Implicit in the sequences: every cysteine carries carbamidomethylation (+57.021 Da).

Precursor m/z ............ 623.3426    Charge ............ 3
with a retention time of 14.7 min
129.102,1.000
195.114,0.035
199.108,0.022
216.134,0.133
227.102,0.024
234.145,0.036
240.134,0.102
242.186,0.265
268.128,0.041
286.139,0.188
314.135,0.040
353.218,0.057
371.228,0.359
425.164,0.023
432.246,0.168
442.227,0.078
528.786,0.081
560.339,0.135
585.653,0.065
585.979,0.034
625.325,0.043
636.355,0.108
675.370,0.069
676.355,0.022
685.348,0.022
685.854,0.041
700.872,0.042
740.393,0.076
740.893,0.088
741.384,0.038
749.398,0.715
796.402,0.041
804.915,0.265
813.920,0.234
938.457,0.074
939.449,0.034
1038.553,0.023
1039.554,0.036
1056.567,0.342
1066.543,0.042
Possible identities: {"IKEPESKPNGIDKPTSK": "99%"}
Matched intensity: 88% | Cleavages seen: 9 of 16 | Order taken from the database: I1-K2, S6-K7, P8-I11, P14-T15, S16-K17
Annotation: 129.102: y1-H2O, 199.108: internal-PT, 216.134: y2-H2O, 227.102: internal-EP, 234.145: y2, 242.186: b2, 286.139: internal-GID, 314.135: internal-PES, 353.218: b3-H2O, 371.228: b3, 432.246: y4, 442.227: internal-PESK, 528.786: y10^2, 560.339: y5, 625.325: internal-PNGIDK, 636.355: y12^2, 675.370: y6, 700.872: y13^2, 740.393: y14-H2O^2, 740.893: y14-H2O^2 M+1, 749.398: y14^2, 804.915: y15-H2O^2, 813.920: y15^2, 1038.553: y10-H2O, 1056.567: y10

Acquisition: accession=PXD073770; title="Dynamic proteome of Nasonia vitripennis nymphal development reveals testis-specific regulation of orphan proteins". Sample organism: Nasonia vitripennis. The enzyme used for digestion was trypsin. Source instrument: Q Exactive HF.